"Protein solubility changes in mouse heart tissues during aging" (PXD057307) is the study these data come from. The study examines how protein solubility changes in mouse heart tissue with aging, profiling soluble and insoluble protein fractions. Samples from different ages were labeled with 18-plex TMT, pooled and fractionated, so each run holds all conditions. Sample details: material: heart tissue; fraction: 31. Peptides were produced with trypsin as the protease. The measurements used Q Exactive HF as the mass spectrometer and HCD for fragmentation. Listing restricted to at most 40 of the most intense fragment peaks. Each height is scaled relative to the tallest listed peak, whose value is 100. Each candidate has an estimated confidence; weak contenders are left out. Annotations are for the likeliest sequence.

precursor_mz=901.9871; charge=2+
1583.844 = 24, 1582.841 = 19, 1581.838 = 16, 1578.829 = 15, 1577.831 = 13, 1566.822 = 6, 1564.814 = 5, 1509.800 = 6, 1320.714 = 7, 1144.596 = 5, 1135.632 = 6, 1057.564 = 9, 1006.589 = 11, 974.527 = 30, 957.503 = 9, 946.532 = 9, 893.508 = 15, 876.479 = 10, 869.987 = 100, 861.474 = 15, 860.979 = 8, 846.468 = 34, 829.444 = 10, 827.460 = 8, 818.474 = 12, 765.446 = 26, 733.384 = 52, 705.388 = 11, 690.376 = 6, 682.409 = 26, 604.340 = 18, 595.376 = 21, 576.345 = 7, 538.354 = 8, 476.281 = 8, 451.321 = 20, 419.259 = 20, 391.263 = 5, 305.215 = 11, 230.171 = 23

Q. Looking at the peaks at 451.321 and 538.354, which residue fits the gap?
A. The distance between the peaks is 87.033, which fits the residue mass of serine (S), 87.032.

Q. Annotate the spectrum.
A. 451.32 = y1 +K[TMTpro], 538.35 = y2 +S, 595.38 = y3 +G, 682.41 = y4 +S, 829.44 = y5 +M[Oxidation], 957.50 = y6 +Q, 419.26 = b1 +[TMTpro]-N, 476.28 = b2 +G, 604.34 = b3 +Q, 733.38 = b4 +E, 846.47 = b5 +I, 974.53 = b6 +Q, 765.45 = y5-CH4SO, 893.51 = y6-CH4SO, 1006.59 = y7-CH4SO, 1135.63 = y8-CH4SO, 1320.71 = y10-CH4SO, 1057.56 = b7-CH4SO, 1144.60 = b8-CH4SO, 391.26 = a1, 576.35 = a3, 705.39 = a4, 818.47 = a5, 946.53 = a6, 869.99 = prec-CH4SO^2+, 305.22 = tag ion

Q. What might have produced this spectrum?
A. [TMTpro]-NGQEIQM[Oxidation]SGSK[TMTpro]
ID confidence: very high, 99%